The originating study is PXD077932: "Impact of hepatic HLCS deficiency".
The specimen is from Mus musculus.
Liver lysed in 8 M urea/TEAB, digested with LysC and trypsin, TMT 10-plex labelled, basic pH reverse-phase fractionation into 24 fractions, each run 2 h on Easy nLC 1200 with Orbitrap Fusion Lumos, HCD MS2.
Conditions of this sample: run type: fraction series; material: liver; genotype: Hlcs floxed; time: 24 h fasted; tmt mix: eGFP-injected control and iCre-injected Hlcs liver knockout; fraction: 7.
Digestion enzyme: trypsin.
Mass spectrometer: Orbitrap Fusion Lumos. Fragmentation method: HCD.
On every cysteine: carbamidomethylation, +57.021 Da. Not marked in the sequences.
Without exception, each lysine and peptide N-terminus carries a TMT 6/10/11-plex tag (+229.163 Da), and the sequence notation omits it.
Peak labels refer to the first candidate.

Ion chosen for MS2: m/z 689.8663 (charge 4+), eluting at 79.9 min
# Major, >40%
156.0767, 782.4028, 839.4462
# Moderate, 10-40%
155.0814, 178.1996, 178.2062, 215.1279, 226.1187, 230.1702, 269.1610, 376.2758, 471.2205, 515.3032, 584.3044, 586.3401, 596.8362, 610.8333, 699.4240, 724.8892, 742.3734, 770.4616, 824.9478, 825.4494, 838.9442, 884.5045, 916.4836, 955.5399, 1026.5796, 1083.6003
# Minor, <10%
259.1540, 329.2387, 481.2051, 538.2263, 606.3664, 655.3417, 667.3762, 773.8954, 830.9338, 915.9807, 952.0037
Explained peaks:
| m/z | ion |
|---|---|
| 156.0767 | y1 +H |
| 269.1610 | y2 +L |
| 471.2205 | y4 +SD |
| 584.3044 | y5 +L |
| 655.3417 | y6 +A |
| 742.3734 | y7 +S |
| 329.2387 | b1 +V |
| 515.3032 | b3 +AD |
| 586.3401 | b4 +A |
| 699.4240 | b5 +L |
| 770.4616 | b6 +A |
| 884.5045 | b7 +N |
| 955.5399 | b8 +A |
| 1026.5796 | b9 +A |
| 1083.6003 | b10 +G |
| 610.8333 | b11^2 +H |
| 667.3762 | b12^2 +L |
| 724.8892 | b13^2 +D |
| 782.4028 | b14^2 +D |
| 838.9442 | b15^2 +L |
| 915.9807 | b17^2 +PG |
| 773.8954 | b14-NH3^2 |
| 155.0814 | internal-PG |
| 226.1187 | internal-PGA |
| 481.2051 | internal-HLDD |
| 230.1702 | intact tag |
| 839.4462 | b15^2 iso1 |
| 916.4836 | b17^2 iso1 |
Ranking:
- VADALANAAGHLDDLPGALSALSDLH (99%)
Mods: only the fixed ones
Chemical formula: C117[13C]4H195N32[15N]O40
Precursor mass error: +0.6 ppm
Matched intensity: 79%
Measured neutral mass: 2755.436 Da
Specificity: one end was not made by the enzyme